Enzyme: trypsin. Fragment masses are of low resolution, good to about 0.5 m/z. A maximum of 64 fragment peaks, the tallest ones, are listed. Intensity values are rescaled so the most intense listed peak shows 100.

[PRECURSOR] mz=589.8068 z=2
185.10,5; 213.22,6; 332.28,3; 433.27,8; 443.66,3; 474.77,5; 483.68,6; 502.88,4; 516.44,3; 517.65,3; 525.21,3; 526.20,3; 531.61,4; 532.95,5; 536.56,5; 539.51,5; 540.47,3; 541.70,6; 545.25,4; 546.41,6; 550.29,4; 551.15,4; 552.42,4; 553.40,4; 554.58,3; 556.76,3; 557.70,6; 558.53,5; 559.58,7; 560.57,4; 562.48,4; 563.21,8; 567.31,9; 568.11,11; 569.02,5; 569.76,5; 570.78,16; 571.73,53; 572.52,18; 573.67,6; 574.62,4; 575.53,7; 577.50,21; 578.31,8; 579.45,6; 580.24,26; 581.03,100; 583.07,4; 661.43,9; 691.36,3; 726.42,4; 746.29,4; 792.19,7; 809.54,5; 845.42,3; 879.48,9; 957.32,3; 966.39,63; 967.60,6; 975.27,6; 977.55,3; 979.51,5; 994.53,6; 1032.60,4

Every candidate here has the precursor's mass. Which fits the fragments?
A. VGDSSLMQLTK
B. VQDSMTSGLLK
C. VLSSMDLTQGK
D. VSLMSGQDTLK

Option C.

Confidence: 99%
Peak assignments:
213.22: b2
332.28: y3
433.27: y4
546.41: y5
581.03: prec-H2O^2
661.43: y6
879.48: y8
966.39: y9
1032.60: b10